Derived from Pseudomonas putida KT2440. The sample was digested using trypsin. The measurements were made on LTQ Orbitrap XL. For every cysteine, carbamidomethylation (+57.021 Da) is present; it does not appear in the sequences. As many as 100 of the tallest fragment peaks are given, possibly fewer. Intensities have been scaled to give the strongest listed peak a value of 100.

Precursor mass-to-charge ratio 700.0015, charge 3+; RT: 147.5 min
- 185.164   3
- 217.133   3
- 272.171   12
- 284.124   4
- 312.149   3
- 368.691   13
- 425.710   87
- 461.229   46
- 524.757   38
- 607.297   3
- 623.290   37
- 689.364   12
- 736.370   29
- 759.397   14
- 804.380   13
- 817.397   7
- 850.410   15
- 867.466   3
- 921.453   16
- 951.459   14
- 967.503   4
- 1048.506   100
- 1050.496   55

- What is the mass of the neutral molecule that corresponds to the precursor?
  2096.983 Da, calculated as (m/z − 1.00728) × 3.

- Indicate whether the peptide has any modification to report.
  No reportable modification.

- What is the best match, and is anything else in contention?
  RHEAELNAEPFDWNLEK
Assignment confidence: 0.99

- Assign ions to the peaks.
  312.15 b5(2+); 368.69 b6(2+); 425.71 b7(2+); 461.23 b8(2+); 524.76 y8(2+); 623.29 b5; 689.36 y5; 736.37 b6; 804.38 y6; 850.41 b7; 921.45 b8; 951.46 y7; 1048.51 y8; 1050.50 b9

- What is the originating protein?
  Dehydrogenase (PP_1892, Q88LN7), residues 108 to 124.

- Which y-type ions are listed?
  y5, y6, y7 and y8.

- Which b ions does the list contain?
  b5, b6, b7, b8 and b9.

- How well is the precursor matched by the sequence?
  The mass error is -4.2 ppm, as the calculated m/z is 700.0045.